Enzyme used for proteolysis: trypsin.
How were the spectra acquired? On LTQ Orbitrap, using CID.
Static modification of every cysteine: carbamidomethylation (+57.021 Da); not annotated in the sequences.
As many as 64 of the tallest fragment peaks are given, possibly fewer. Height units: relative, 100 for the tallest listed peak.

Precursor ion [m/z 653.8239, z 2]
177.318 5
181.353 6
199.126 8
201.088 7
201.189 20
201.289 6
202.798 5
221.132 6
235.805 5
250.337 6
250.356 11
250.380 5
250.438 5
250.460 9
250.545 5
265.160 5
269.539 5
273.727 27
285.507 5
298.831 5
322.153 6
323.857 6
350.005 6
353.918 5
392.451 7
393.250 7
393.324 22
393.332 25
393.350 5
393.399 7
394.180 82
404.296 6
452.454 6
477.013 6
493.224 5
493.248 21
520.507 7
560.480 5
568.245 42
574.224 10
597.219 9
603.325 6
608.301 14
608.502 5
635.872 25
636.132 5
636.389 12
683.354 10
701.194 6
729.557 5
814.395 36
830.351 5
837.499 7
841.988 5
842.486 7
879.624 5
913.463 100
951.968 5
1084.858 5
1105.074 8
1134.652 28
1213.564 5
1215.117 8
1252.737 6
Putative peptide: unknown
Measured neutral mass: 1305.633 Da